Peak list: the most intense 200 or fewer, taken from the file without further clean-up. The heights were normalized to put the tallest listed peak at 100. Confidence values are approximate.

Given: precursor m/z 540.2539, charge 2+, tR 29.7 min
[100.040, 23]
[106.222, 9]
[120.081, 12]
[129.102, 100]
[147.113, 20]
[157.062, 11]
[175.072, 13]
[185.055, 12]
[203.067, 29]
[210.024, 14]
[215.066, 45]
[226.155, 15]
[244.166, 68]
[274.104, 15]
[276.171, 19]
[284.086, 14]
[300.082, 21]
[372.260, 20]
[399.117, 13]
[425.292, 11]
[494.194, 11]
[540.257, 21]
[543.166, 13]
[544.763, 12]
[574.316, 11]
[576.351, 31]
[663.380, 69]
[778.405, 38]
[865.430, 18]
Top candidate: (+42.01)-GDSDSGFKPK, 0.99
Backbone bonds with an ion: 8 of 9
Annotated peaks: 129.102: y_1-H2O; 663.380: y_6; 244.166: y_2; 215.066: b_2; 778.405: y_7; 576.351: y_5; 203.067: internal DS; 100.040: b_1; 147.113: y_1; 372.260: y_3; 276.171: internal FK; 865.430: y_8; 226.155: y_2-H2O; 274.104: a_3; 284.086: b_3-H2O; 543.166: b_6-H2O; 399.117: b_4-H2O; 175.072: internal DS-CO; 185.055: internal DS-H2O; 120.081: imm. F

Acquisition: enzyme=trypsin. Setup: Q Exactive, HCD.